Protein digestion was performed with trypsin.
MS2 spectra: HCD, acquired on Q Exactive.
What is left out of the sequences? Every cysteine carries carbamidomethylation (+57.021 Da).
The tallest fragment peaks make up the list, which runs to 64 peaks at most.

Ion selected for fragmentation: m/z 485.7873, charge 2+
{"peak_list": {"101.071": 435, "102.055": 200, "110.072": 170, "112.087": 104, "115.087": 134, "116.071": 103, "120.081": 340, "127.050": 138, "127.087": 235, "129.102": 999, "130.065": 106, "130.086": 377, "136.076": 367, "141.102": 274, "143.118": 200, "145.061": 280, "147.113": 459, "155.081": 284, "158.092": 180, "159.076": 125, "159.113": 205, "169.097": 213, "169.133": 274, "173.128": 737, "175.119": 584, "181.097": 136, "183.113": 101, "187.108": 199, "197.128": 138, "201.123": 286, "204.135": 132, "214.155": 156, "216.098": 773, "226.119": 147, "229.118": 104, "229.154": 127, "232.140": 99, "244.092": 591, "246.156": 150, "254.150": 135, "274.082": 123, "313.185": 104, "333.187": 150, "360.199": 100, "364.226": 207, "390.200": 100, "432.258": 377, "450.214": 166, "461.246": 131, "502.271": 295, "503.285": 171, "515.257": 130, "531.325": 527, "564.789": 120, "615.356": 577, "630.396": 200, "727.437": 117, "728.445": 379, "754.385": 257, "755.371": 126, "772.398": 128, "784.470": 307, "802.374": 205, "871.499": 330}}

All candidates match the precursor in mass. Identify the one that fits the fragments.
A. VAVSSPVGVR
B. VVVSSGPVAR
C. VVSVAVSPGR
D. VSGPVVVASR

D: VSGPVVVASR.

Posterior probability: 0.99
Identified fragments:
| m/z | ion |
|---|---|
| 175.119 | y1 |
| 333.187 | y3 |
| 432.258 | y4 |
| 531.325 | y5 |
| 630.396 | y6 |
| 727.437 | y7 |
| 364.226 | y7 2+ |
| 784.470 | y8 |
| 871.499 | y9 |
| 187.108 | b2 |
| 158.092 | y1-NH3 |
| 169.097 | b2-H2O |
| 226.119 | b3-H2O |
| 159.113 | a2 |
| 254.150 | int GPV |
| 112.087 | imm(R-NH3) |